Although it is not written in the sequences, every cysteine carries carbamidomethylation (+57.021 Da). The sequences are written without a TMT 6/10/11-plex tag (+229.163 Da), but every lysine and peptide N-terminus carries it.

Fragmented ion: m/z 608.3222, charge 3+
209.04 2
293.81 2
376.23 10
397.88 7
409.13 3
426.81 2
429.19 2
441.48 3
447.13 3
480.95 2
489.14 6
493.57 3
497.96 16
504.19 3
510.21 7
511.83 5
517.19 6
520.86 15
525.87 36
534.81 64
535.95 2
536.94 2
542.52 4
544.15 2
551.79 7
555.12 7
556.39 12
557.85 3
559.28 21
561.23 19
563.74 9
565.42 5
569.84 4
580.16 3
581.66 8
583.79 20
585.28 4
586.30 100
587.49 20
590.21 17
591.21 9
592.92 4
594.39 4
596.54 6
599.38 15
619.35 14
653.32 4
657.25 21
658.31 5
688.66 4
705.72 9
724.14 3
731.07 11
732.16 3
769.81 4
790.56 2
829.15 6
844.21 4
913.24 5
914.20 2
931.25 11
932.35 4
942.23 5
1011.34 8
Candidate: SMS(ph)VDLSHAPLK 65%; alternatively S(ph)MSVDLSHAPLK 30%
The site of the modification is ambiguous.
Protein match: Bridge-like lipid transfer protein family member 3B (Bltp3b, A2RSJ4)
Protein positions: 932-943
Neutral mass: 1821.945 Da
Peak identities for the first candidate:
- y1, 376.23
- y7++, 497.96
- b3-H3PO4, 517.19
- b8-H3PO4++, 534.81
- b8++, 583.79
- y3, 586.30
- y3 iso1, 587.49
- b9++, 619.35
- y4, 657.25
- y4 iso1, 658.31
- b5, 829.15
- b7-H3PO4, 931.25
- b7-H3PO4 iso1, 932.35
- b6, 942.23

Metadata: Origin (species): Mus musculus. Sample details: strain: Collaborative Cross strains (mixed in multiplex); material: liver; treatment: fasted 6 hours; extract: Fe-NTA phosphopeptide enrichment; multiplexed samples: male and female mice of 58 Collaborative Cross strains plus pooled reference. Peptides were produced with trypsin as the protease. Peptide fragmentation: CID. The fragment scans are low resolution (about ±0.5 m/z).